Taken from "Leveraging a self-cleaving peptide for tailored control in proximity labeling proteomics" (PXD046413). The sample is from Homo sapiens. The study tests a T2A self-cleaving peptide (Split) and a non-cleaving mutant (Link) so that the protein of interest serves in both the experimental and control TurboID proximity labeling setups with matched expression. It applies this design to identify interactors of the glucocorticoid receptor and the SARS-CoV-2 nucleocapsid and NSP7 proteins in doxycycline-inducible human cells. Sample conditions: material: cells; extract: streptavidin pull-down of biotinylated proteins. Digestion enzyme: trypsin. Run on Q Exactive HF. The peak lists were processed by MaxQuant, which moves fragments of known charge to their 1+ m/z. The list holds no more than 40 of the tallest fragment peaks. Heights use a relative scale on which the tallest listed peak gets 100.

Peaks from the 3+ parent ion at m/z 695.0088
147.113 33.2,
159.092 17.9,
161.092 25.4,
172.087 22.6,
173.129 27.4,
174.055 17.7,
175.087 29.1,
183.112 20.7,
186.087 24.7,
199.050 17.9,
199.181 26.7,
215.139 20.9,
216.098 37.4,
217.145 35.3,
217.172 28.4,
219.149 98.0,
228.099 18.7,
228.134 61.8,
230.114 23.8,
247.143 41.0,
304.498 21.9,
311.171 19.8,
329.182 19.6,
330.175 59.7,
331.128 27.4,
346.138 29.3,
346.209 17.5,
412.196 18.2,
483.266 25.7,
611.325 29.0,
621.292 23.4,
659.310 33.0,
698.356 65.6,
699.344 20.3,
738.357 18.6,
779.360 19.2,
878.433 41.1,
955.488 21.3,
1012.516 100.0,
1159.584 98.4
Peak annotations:
147.113	y1
216.098	internal-SQ
219.149	a2
247.143	b2
329.182	y3-NH3
346.209	y3
483.266	y4
611.325	y6
698.356	y7
955.488	y10
1012.516	y11
1159.584	y12
Peptide: VFSQDFTVFGGSLSGAHAQK (0.90)
Mods: none
Theoretical neutral mass: 2082.0171 Da
Mass error: -6.0 ppm
Share of listed intensity explained: 44%
Cleavages seen: 9 of 19
Taxon: Homo sapiens
Neutral mass: 2082.005 Da
Specificity: one end was not made by the enzyme